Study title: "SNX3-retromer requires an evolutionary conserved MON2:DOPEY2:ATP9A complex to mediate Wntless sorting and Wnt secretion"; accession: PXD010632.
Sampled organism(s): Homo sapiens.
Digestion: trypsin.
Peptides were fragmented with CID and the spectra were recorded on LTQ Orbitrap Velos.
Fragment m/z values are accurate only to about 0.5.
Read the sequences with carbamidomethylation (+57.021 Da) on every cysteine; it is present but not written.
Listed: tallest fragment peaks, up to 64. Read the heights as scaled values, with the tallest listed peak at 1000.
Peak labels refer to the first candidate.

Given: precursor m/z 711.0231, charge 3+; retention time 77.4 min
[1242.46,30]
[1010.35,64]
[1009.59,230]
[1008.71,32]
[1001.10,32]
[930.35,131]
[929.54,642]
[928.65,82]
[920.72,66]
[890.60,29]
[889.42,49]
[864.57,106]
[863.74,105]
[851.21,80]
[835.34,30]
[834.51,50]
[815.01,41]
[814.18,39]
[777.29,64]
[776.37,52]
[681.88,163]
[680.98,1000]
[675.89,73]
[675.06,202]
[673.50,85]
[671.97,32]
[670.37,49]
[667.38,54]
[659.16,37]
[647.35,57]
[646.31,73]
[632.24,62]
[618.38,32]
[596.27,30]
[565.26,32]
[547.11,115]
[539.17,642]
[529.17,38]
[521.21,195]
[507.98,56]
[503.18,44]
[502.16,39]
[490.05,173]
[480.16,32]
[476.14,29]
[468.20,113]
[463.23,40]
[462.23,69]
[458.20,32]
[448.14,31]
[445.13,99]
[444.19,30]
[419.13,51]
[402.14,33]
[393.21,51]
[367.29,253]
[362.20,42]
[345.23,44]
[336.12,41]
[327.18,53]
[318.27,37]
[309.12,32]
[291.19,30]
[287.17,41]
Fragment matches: 929.54: y15(2+); 1009.59: y16(2+); 864.57: b14(2+); 445.13: y7(2+); 673.50: y16(3+); 776.37: y6; 889.42: y7; 670.37: b5; 291.19: y2; 1242.46: b10; 890.60: y7 isotope
ID: LCMVR[Label:13C(6)15N(4)]PCEADLEENIK[Label:13C(6)15N(2)]K[Label:13C(6)15N(2)], 0.99
Modified residues: a heavy SILAC label on R5, a heavy SILAC label on K16 and a heavy SILAC label on K17; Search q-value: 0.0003; Protein match: CCN family member 2 (CCN2, P29279); Residues: 236-252